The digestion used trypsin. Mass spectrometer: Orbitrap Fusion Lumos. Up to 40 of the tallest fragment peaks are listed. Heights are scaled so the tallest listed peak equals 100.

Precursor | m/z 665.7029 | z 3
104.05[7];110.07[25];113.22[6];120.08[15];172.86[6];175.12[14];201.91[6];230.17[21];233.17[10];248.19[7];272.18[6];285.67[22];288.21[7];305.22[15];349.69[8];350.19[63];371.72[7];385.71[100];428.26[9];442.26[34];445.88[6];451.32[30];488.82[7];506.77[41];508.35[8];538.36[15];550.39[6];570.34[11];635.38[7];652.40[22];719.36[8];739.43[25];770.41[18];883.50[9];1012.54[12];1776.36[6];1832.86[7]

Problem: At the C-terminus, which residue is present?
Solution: K (lysine).

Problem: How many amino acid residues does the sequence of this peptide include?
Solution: Residue count: 12.

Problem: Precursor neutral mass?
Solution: Subtract 1.00728 from the m/z and multiply the result by 3: 1994.087 Da.

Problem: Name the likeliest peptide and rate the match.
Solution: (tmtpro)-HQEALEMISNSK(tmtpro), 0.99

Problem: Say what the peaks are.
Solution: immonium M at 104.05; immonium H at 110.07; b(2)^2+ at 285.67; cleaved tag at 305.22; b(3)^2+ at 350.19; b(4)^2+ at 385.71; b(5)^2+ at 442.26; y(1) at 451.32; b(6)^2+ at 506.77; y(2) at 538.36; b(2) at 570.34; y(3) at 652.40; y(4) at 739.43; b(4) at 770.41; b(5) at 883.50; b(6) at 1012.54

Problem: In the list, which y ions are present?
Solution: y1, y2, y3 and y4.